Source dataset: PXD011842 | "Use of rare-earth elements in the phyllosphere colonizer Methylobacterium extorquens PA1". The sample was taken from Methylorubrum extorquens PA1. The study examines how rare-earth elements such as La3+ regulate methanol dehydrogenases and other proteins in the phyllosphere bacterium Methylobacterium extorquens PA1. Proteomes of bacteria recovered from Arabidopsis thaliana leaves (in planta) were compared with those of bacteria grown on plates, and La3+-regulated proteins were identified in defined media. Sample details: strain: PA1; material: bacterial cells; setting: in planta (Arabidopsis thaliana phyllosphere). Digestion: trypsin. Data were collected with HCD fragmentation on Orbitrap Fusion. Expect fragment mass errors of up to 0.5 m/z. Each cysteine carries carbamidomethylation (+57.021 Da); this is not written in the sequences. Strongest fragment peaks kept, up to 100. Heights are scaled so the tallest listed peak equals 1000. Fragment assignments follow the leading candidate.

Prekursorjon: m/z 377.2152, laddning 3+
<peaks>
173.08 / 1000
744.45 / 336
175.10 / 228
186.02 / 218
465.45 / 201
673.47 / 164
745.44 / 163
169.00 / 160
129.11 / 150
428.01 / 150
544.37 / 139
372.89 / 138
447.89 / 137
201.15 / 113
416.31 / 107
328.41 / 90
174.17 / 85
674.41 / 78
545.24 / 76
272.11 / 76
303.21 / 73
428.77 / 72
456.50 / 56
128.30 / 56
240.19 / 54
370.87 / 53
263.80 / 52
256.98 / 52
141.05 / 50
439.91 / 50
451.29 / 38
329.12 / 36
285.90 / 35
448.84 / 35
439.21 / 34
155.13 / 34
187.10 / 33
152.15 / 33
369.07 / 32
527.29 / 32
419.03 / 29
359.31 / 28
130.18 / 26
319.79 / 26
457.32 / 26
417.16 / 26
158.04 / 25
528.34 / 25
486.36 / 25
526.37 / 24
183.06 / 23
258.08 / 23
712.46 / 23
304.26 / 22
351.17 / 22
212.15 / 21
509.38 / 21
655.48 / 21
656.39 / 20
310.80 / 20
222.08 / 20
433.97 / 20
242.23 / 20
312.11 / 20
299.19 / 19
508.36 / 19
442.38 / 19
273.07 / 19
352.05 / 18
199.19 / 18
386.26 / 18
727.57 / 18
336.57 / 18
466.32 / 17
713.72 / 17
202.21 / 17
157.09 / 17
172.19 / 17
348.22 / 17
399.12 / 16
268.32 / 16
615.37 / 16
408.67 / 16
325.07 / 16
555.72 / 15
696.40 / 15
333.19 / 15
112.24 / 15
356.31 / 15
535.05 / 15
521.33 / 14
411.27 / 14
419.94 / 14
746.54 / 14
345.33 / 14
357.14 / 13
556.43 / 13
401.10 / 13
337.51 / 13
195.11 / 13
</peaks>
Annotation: y1+ +R 175.10, y2+ +K 303.21, y3+ +L 416.31, y4+ +Q 544.37, y5+ +E 673.47, y6+ +A 744.45, y6++ 372.89, y8++ +GQ 465.45, b2+ +SL 201.15, y4-H2O+ 526.37, y5-H2O++ 328.41, b3-H2O+ 240.19, b5-H2O+ 439.21, a2+ 173.08, y3+ iso1 417.16, y5+ iso1 674.41, y6+ iso1 745.44
Best match: SLGQAEQLKR
Estimated confidence: almost certain
Mass error: -1.2 ppm
Explained intensity: 51%
Observed mass: 1128.624 Da
Stretches of unproven order: S1-L2, G3-Q4